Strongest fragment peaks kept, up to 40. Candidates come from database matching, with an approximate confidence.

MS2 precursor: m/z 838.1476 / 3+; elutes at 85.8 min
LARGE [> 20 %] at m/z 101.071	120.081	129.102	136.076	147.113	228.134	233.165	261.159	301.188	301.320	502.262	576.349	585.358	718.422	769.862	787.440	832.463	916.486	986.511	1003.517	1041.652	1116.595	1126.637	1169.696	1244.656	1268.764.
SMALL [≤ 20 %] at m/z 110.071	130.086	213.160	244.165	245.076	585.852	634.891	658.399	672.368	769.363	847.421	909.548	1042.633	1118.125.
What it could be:
1) LFTTVRPLIQVQLSEEQIRNK, 99%
Elemental formula: C112H190N32O33
Mass error: +1.5 ppm
Intensity explained: 75%
Backbone bonds with an ion: 12 of 20
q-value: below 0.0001
Protein match: Unconventional myosin-XVIIIa (Myo18a, Q9JMH9)
Residues: 1235-1255
Stretches of unproven order: L1-F2, T3-R6, P7-I9, Q17-R19
Peak annotations:
  101.071 imm Q
  120.081 imm F
  129.102 y1-H2O
  130.086 y1-NH3
  147.113 y1
  228.134 internal-QV
  233.165 a2
  261.159 b2
  502.262 y8²⁺
  576.349 b10-H2O²⁺
  585.358 b10²⁺
  634.891 b11²⁺
  658.399 y5
  672.368 y11²⁺
  718.422 b6
  787.440 y6
  832.463 p-NH3³⁺
  916.486 y7
  1003.517 y8
  1041.652 b9
  1116.595 y9
  1118.125 b19-NH3²⁺
  1126.637 b19²⁺
  1169.696 b10
  1244.656 y10
  1268.764 b11

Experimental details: Taxonomy: Mus musculus. Sample details: strain: C57BL/10J; extract: SDS lysate, MED FASP LysC and trypsin digest. The sample was digested using trypsin. MS instrument: Q Exactive HF | fragmentation: HCD.